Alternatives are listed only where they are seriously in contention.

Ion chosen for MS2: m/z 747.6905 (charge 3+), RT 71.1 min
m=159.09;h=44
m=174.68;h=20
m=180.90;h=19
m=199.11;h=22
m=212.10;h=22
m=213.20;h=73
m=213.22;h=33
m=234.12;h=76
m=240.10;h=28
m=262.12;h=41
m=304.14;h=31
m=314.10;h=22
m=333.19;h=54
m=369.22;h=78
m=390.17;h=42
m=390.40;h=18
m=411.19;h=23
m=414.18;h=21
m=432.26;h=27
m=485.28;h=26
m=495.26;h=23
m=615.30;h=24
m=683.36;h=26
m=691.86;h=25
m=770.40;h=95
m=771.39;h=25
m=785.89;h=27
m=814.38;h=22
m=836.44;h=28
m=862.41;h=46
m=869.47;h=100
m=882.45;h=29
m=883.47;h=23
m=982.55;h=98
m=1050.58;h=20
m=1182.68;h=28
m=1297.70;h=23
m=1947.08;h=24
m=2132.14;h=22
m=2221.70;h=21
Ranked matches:
- NFQQPGFTSGTGHFTAMVWK: highly likely
Precursor error: +1.1 ppm
Share of listed intensity explained: 26%
Backbone bonds with an ion: 7 of 19
Measured neutral mass: 2240.050 Da
Peak assignments: 159.09 [W immonium] | 234.12 [a2] | 262.12 [b2] | 333.19 [y2] | 390.17 [b3] | 432.26 [y3] | 615.30 [b5] | 862.41 [y16 2+] | 882.45 [y7]

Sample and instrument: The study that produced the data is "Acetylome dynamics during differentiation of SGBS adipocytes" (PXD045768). Sample: Homo sapiens. The digestion used trypsin. Analysis was carried out on Q Exactive HF.